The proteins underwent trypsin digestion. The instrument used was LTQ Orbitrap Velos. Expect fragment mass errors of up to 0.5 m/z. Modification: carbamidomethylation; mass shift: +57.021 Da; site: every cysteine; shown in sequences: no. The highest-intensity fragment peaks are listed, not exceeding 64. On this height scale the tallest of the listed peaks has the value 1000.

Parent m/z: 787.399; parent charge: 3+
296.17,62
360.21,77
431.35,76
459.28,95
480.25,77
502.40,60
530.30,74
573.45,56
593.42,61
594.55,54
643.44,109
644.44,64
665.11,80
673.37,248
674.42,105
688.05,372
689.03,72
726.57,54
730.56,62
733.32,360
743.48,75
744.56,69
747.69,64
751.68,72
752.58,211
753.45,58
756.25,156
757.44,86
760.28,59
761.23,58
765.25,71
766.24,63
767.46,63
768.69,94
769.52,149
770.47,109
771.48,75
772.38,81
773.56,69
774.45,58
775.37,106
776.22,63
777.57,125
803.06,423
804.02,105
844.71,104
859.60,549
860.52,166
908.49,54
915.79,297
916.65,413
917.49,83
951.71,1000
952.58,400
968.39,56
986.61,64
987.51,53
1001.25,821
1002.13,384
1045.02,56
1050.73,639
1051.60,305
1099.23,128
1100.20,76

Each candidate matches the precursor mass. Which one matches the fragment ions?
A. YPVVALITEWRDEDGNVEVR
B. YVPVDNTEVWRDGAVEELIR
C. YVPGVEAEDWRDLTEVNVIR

Chosen: A (YPVVALITEWRDEDGNVEVR). b and y ions with a match: 21 for A, 9 for B and 5 for C.

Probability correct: 0.99
Marked peaks: 360.21 = b3 | 459.28 = b4 | 530.30 = b5 | 643.44 = b6 | 665.11 = b11++ | 673.37 = y6 | 674.42 = y6 iso1 | 688.05 = y11++ | 733.32 = y19+++ | 752.58 = y12++ | 756.25 = b7 | 757.44 = b7 iso1 | 803.06 = y13++ | 844.71 = b14++ | 859.60 = y14++ | 915.79 = y15++ | 951.71 = y16++ | 986.61 = b9 | 1001.25 = y17++ | 1050.73 = y18++ | 1099.23 = y19++